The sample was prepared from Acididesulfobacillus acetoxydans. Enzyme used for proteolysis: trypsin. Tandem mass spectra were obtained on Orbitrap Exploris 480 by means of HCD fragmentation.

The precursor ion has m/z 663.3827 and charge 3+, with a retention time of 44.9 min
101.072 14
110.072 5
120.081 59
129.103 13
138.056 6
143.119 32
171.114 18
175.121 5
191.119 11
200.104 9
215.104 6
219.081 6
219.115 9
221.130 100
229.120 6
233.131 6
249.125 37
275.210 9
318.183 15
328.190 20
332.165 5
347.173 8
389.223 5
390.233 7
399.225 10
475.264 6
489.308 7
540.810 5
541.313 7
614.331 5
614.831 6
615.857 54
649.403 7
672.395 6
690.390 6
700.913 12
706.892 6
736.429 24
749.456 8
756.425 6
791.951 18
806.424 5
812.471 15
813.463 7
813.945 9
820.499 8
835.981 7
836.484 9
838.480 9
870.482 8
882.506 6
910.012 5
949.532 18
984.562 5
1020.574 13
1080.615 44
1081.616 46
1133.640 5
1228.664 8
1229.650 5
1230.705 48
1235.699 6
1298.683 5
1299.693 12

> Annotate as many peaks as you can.
175.121: y1 +R, 649.403: y5, 812.471: y6 +Y, 949.532: y7 +H, 475.264: y7++, 1020.574: y8 +A, 1133.640: y9 +L, 1230.705: y10 +P, 615.857: y10++, 672.395: y11++ +L, 700.913: y12++ +G, 736.429: y13++ +A, 835.981: y15++ +AQ, 171.114: b2 +AV, 318.183: b3 +F, 389.223: b4 +A, 791.951: y14-NH3++, 143.119: a2, 191.119: int(FA-CO), 200.104: int(AQ), 219.115: int(FA), 347.173: int(FAQ), 101.072: Imm-Q, 110.072: Imm-H, 120.081: Imm-F, 836.484: y15++ M+1

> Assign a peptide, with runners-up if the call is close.
AVFAQAGLPLAHYLTFLR
Confidence: confident
Other possibilities: none close
Likely interfering peptide: TFLDVLAM[Oxidation]PYAFIVDKK [z=3] - 249.125: b2, 275.210: y2, 489.308: y4, 749.456: y6, 820.499: y7, 1080.615: y9, 1298.683: y11